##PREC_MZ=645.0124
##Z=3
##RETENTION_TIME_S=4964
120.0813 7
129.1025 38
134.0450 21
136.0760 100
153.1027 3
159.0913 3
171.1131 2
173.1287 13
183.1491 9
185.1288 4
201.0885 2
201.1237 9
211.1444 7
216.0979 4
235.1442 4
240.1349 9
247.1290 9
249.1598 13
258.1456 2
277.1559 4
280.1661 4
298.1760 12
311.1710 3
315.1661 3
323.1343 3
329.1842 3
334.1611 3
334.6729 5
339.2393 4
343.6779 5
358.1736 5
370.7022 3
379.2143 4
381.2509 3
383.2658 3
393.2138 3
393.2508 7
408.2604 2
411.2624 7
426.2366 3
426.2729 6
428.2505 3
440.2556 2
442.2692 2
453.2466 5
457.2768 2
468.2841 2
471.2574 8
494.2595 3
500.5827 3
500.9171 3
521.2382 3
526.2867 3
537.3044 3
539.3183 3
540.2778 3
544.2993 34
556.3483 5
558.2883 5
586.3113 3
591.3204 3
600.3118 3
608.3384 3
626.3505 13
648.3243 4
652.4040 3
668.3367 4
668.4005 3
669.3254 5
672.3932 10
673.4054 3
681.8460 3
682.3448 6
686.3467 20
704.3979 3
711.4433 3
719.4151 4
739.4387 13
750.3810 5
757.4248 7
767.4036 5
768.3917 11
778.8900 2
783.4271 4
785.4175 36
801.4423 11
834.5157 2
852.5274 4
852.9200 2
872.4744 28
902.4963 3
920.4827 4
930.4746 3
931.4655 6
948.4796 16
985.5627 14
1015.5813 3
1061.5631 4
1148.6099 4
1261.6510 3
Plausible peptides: {"DNKLSQVYIAEKPLSID": 0.99}
Modifications: none
Calculated mass: 1932.0204 Da
Mass error: -2.6 ppm
Explained intensity: 72%
Bonds covered: 13 of 16
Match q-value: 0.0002
Observed mass: 1932.015 Da
Labelled peaks: 134.0450 y1; 136.0760 imm. Y; 173.1287 int(LS-CO); 183.1491 int(PL-CO); 185.1288 int(IA); 201.0885 int(AE); 201.1237 int(LS); 211.1444 int(PL); 216.0979 int(SQ); 240.1349 int(EK-H2O); 247.1290 y2; 249.1598 int(YI-CO); 258.1456 int(EK); 277.1559 int(YI); 280.1661 int(PLS-H2O); 298.1760 int(PLS); 311.1710 int(LSQ-H2O); 315.1661 int(SQV); 329.1842 int(LSQ); 334.1611 y3; 334.6729 b6-H2O^2; 339.2393 int(KPL); 343.6779 b6^2; 358.1736 b3; 393.2138 b7^2; 411.2624 int(PLSI); 426.2366 int(AEKP); 426.2729 int(KPLS); 428.2505 int(LSQV); 442.2692 int(IAEK); 453.2466 b4-H2O; 457.2768 int(KLSQ); 468.2841 int(EKPL); 471.2574 b4; 526.2867 y5-H2O; 540.2778 b5-H2O; 544.2993 y5; 558.2883 b5; 668.3367 b6-H2O; 669.3254 b6-NH3; 672.3932 y6; 686.3467 b6; 757.4248 a7; 767.4036 b7-H2O; 768.3917 b7-NH3; 783.4271 y7-H2O; 785.4175 b7; 801.4423 y7; 872.4744 y8; 920.4827 a8; 930.4746 b8-H2O; 948.4796 b8; 985.5627 y9; 1061.5631 b9; 1148.6099 y10; 1261.6510 b11

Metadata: Enzyme used for proteolysis: Asp-N. Mass spectrometer: Orbitrap Exploris 480. Fragmentation method: HCD.